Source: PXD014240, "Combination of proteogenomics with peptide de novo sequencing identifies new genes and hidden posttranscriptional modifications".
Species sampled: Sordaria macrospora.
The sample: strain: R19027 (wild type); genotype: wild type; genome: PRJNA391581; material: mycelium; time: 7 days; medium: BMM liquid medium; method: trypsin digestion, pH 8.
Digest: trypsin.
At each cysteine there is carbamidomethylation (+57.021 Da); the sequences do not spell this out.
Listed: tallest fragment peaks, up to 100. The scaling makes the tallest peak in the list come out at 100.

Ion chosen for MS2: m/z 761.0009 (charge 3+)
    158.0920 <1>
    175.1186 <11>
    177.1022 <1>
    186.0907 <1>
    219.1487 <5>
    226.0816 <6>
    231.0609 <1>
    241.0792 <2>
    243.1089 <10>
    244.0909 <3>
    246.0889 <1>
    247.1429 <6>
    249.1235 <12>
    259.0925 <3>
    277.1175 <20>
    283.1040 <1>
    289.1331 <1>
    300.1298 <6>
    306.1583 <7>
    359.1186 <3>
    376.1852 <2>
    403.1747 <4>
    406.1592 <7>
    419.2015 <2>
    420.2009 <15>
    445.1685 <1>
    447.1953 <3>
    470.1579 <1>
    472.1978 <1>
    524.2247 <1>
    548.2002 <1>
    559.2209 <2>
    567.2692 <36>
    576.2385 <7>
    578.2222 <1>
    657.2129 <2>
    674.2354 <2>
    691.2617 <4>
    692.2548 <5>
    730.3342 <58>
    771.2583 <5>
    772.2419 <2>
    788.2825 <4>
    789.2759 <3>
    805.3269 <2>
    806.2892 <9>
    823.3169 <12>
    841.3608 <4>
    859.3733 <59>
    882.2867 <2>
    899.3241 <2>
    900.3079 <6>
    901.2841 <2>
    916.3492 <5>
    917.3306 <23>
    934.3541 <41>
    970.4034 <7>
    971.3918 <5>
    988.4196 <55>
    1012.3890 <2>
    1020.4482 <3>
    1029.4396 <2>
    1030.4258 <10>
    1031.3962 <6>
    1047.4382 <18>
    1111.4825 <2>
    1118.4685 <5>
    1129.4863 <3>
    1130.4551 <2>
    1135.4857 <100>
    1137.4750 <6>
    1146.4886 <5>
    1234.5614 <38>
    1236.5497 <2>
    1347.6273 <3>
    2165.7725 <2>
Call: NQGFEDDQIVFEEYFNMR 99%
PTMs: none | Monoisotopic mass: 2279.9793 Da | Precursor error: +0.7 ppm | Intensity explained: 90% | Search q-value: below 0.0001 | Protein match: 5-oxoprolinase (SMACR_03136, A0A8S8ZXX1)
Fragment annotation:
  158.0920 y1-NH3
  175.1186 y1
  219.1487 internal VF-CO
  226.0816 b2-NH3
  231.0609 internal DD
  241.0792 internal EE-H2O
  243.1089 b2
  244.0909 internal DQ
  246.0889 internal NM
  247.1429 internal VF
  249.1235 internal FE-CO
  259.0925 internal EE
  277.1175 internal FE
  283.1040 b3-NH3
  289.1331 y2-NH3
  300.1298 b3
  306.1583 y2
  359.1186 internal DDQ
  376.1852 internal VFE
  403.1747 y3-NH3
  406.1592 internal FEE
  419.2015 a4
  420.2009 y3
  447.1953 b4
  559.2209 b5-NH3
  567.2692 y4
  576.2385 b5
  674.2354 b6-NH3
  691.2617 b6
  730.3342 y5
  788.2825 b7-H2O
  789.2759 b7-NH3
  806.2892 b7
  841.3608 y6-H2O
  859.3733 y6
  916.3492 b8-H2O
  917.3306 b8-NH3
  934.3541 b8
  970.4034 y7-H2O
  971.3918 y7-NH3
  988.4196 y7
  1029.4396 b9-H2O
  1030.4258 b9-NH3
  1047.4382 b9
  1118.4685 y8-NH3
  1129.4863 b10-NH3
  1135.4857 y8
  1146.4886 b10
  1234.5614 y9
  1347.6273 y10